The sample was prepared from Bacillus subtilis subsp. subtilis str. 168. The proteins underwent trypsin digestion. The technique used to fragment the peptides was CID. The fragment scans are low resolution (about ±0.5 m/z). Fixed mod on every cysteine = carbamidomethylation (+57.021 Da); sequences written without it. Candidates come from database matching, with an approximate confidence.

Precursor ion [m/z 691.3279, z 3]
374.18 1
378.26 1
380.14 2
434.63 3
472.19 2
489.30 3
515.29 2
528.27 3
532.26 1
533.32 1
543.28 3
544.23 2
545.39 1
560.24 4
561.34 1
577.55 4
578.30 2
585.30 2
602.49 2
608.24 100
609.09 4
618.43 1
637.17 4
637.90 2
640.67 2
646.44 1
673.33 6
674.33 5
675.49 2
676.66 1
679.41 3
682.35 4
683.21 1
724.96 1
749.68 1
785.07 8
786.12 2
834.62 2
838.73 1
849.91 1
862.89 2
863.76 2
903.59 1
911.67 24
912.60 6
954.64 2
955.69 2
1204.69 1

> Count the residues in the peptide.
Number of residues: 18.

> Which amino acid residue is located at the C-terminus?
Lysine, written K.

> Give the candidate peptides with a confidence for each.
1) YSPGVAEPCKDIHEDINK (prob. 0.99)

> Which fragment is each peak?
y7 2+ 434.63; y4 489.30; y16 3+ 608.24; y13 2+ 785.07; y16 2+ 911.67

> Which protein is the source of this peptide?
Bifunctional malic/malolactic enzyme (ytsJ, O34962), residues 36 to 53.

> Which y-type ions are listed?
y4, y7, y13 and y16.